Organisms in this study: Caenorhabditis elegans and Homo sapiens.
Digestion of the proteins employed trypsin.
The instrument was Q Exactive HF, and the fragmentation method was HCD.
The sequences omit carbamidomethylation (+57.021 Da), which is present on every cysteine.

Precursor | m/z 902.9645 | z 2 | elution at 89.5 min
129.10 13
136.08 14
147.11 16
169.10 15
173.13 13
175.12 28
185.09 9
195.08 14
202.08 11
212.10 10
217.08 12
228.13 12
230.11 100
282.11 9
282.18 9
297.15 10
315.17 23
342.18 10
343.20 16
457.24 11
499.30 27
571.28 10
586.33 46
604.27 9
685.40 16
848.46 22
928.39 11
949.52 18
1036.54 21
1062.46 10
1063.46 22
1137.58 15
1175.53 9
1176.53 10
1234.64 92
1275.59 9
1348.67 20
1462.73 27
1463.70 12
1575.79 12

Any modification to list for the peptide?
None to report.

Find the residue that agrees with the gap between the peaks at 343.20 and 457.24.
Difference 114.04, in line with asparagine (N) (residue mass 114.04).

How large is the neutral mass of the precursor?
1803.914 Da = 2 × (m/z − 1.00728).

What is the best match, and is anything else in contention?
1. TQINNPTSTYVSPNLR, probability 99%

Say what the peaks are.
m/z 230.11: b2
m/z 1234.64: y11
m/z 586.33: y5
m/z 175.12: y1
m/z 1462.73: y13
m/z 499.30: y4
m/z 848.46: y7
m/z 1036.54: y9
m/z 1348.67: y12
m/z 949.52: y8
m/z 343.20: b3
m/z 685.40: y6
m/z 1137.58: y10
m/z 136.08: Y immonium
m/z 228.13: internal IN
m/z 1575.79: y14
m/z 457.24: b4
m/z 212.10: b2-H2O
m/z 342.18: internal INN
m/z 571.28: b5
m/z 185.09: internal SP

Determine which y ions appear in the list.
y1, y4, y5, y6, y7, y8, y9, y10, y11, y12, y13 and y14.